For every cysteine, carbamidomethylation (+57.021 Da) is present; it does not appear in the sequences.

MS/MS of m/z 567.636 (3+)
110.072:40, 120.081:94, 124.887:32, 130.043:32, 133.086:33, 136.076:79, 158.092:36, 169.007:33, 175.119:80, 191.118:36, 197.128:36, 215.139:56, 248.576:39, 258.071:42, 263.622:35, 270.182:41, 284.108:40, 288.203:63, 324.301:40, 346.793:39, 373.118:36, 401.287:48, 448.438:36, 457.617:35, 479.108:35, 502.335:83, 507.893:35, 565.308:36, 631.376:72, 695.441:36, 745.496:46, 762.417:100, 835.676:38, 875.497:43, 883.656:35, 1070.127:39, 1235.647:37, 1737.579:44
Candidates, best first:
* LTAFEYTIMETLIR, 0.99
Formula: C78H125N17O23S
Intensity explained: 45%
Cleavages seen: 8 of 13
Protein match: Transcriptional regulatory protein PhoP (phoP, Q8X738)
Residues: 150-163
Protein's organism: Escherichia coli
Measured neutral mass: 1699.886 Da
Residues the ladder does not order: L1-T2, A3-T7
Labelled peaks: y1 = 175.12 | y2 = 288.20 | y3 = 401.29 | y4 = 502.34 | y5 = 631.38 | y6 = 762.42 | y7 = 875.50 | b2 = 215.14 | y1-NH3 = 158.09 | b2-H2O = 197.13 | F immonium = 120.08 | Y immonium = 136.08

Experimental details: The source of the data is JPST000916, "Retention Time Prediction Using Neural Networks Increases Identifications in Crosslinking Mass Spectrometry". The biological source of the sample is Escherichia coli. Experimental condition: strain: K-12 BW25113; material: cell lysate (soluble high molecular weight proteome); treatment: crosslinked with disuccinimidyl suberate; extract: SEC fractions pooled, SCX and hSAX fractionation; fraction: SCX 18, hSAX 10. The proteins were cleaved with trypsin. The instrument in this experiment was Q Exactive.